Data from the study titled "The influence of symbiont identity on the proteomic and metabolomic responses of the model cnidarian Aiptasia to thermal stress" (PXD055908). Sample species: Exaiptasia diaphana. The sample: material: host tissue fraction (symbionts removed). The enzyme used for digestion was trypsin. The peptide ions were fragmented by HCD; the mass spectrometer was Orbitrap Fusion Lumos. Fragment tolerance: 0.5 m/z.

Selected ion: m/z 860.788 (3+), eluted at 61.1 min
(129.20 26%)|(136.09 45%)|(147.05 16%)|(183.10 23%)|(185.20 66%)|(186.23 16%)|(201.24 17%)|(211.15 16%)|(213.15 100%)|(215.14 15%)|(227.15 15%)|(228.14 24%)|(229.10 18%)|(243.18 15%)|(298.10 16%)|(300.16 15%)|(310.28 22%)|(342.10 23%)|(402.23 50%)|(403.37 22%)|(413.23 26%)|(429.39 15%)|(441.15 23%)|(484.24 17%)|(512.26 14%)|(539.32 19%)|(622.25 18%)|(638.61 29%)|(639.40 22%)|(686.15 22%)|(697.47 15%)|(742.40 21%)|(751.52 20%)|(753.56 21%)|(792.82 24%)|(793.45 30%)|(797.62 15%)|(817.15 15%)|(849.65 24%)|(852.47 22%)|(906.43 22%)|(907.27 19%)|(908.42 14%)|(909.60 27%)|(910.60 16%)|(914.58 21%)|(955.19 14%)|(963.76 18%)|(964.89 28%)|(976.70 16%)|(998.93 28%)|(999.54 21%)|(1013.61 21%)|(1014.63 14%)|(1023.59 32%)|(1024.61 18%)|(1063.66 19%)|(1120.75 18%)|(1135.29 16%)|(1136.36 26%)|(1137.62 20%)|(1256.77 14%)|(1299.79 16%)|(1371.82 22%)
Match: LVVPEDVAANC[Carbamidomethyl]LYLNGTLVHPSAK [almost certain]
Modifications: carbamidomethylation on C11; Calculated monoisotopic mass: 2579.3418 Da; Explained intensity: 33%; Source protein: Dimethylargininase (A0A913WUF8); Observed mass: 2579.342 Da; Order not shown by the fragments: L1-V2, P4-L12, Y13-L14, L18-V19, P21-A23
Fragment matches: b2 = 213.15 | a2 = 185.20 | y4 = 402.23 | imm Y = 136.09 | y10 = 1023.59 | y9 = 909.60 | y8 = 852.47 | y7 = 751.52 | y5 = 539.32 | y10 13C = 1024.61 | y1 = 147.05 | y12 = 1299.79 | y21 2+ = 1135.29 | y9 13C = 910.60 | y10 2+ = 512.26